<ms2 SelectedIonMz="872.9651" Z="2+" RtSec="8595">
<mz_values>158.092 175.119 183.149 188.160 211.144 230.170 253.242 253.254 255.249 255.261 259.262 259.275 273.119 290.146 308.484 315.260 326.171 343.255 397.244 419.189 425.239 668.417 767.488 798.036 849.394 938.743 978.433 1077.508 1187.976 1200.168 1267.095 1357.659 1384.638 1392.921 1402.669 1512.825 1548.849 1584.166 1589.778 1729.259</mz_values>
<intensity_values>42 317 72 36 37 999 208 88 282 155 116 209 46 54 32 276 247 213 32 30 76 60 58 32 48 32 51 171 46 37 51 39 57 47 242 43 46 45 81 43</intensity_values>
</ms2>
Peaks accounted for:
- intact tag, 230.170
- y1, 175.119
- a1, 315.260
- internal PLD, 326.171
- y12, 1402.669
- b1, 343.255
- y9, 1077.508
- internal PLDV, 425.239
- b4, 668.417
- b5, 767.488
- y2, 290.146
- y8, 978.433
- y7, 849.394
- y2-17, 273.119
- y1-17, 158.092
- y3, 419.189
Best hit: [+229.1629]-LPLDVETLSEEDR
Confidence in the match: near certain
Alternative assignments: none found
PTMs: a TMT 6/10/11-plex tag on the N-terminus
Calculated mass: 1743.9093 Da
Matched intensity: 61%
Neutral mass: 1743.916 Da
Order not shown by the fragments: P2-D4, T7-E10

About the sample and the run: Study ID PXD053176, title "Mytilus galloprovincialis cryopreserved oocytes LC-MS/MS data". Sample organism: Mytilus galloprovincialis. Sample conditions: material: oocytes; multiplexed conditions: seawater control, DMSO 1.5 M, ethylene glycol 1.5 M, each cryoprotectant with flash freezing or monitored slow freezing; fraction: 1. The digest was prepared with trypsin. Acquired on LTQ Orbitrap Elite.